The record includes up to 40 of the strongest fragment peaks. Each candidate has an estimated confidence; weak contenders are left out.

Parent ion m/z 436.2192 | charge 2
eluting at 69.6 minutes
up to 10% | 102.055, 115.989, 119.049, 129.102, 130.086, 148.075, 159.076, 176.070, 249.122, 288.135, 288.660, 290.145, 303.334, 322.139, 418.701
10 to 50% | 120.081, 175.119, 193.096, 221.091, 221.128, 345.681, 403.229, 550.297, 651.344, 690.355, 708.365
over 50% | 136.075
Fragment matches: imm F = 120.08, imm Y = 136.08, int. GT = 159.08, y1 = 175.12, a2 = 193.10, b2 = 221.09, int. TF-28 = 221.13, int. TF = 249.12, y2 = 290.15, b3 = 322.14, y6-18^2+ = 345.68, y3 = 403.23, y4 = 550.30, y5 = 651.34, y6-18 = 690.36, y6 = 708.37
Candidate: YGTFLN(deam)R
Probability: 99%
Close rivals: none found
PTMs: deamidation on N6; Cleavages seen: 6 of 6; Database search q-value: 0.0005; Protein: Putative serine/threonine-protein kinase (AWC38_SpisGene21655, A0A2B4RCV4); Protein's organism: Stylophora pistillata; Observed mass: 870.424 Da; Residues the ladder does not order: none

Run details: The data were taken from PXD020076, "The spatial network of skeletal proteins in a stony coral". Sample from Stylophora pistillata. Sample details: material: skeleton (cleaned skeletal powder); treatment: BS3 cross-linking; extract: EDTA-soluble skeletal organic matrix. Digestion: trypsin. The experiment used Q Exactive HF as its mass spectrometer.